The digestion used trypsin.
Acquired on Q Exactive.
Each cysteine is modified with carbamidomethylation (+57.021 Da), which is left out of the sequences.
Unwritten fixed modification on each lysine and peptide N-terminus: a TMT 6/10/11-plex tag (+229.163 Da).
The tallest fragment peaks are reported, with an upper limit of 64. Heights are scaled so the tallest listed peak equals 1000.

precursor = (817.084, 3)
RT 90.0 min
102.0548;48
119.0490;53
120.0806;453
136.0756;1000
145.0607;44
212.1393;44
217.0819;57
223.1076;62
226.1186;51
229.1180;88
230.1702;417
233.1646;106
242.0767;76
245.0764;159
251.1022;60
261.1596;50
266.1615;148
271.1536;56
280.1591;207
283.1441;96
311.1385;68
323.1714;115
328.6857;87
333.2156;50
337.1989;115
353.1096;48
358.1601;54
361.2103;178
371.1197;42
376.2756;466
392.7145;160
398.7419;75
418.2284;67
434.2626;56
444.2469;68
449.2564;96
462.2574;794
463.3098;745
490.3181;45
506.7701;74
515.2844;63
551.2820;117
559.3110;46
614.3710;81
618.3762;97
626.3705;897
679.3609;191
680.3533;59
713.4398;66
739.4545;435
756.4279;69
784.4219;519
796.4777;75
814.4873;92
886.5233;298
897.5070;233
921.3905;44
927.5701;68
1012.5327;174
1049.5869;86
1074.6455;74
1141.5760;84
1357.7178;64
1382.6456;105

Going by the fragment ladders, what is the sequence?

With a charge of 3+, the precursor at m/z 817.084 amounts to 2448.230 Da as a neutral molecule.

y fragments, read from the C-terminus, starting with one water and one proton (19.018):
y1 376.2756: +357.2578 = K(+229.16)
y2 463.3098: +87.0342 = S
y3 626.3705: +163.0607 = Y
y4 739.4545: +113.0840 = L/I
y5 886.5233: +147.0688 = F
y6 1049.5869: +163.0636 = Y
What is left from the last y ion to MH+: 1399.65 = an open gap

With a proton (1.007) as the starting point, the b ladder from the N-terminus reads:
b1 361.2103: +360.2030 = M with the terminal +229.16
b2 462.2574: +101.0471 = T
b3 559.3110: +97.0536 = P
b5 784.4219: +225.1109 = maybe P + Q; order not shown
b6 897.5070: +113.0851 = L/I
b7 1012.5327: +115.0257 = D
b8 1141.5760: +129.0433 = E

Between the cleavages of b 1141.5760 and y 1049.5869, by the precursor mass: 259.08 = maybe C(+57.02) + V, or M + Q; order not shown

Together the steps give MTP[gap 225.1109]LDE[gap 259.08]YFLYSK, with each open stretch written as its mass. Any L could be I.

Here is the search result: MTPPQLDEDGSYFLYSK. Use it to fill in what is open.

PQ accounts for the 225.1109 gap (calc. 225.111).
DGS accounts for the 259.08 gap (calc. 259.080).
Calculated mass 2448.229 Da; observed 2448.230 Da.

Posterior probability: 0.99
Matched peaks:
mz,ion
376.2756,y1
463.3098,y2
626.3705,y3
739.4545,y4
886.5233,y5
1049.5869,y6
361.2103,b1
462.2574,b2
559.3110,b3
784.4219,b5
897.5070,b6
1012.5327,b7
1141.5760,b8
444.2469,b2-H2O
1382.6456,b11-H2O
333.2156,a1
434.2626,a2
756.4279,a5
145.0607,internal GS
217.0819,internal DE-CO
223.1076,internal SY-CO
226.1186,internal PQ
229.1180,internal LD
233.1646,internal FL-CO
245.0764,internal DE
251.1022,internal SY
261.1596,internal FL
283.1441,internal YF-CO
311.1385,internal YF
323.1714,internal PPQ
358.1601,internal LDE
551.2820,internal PPQLD
102.0548,Imm-E
120.0806,Imm-F
136.0756,Imm-Y
230.1702,intact tag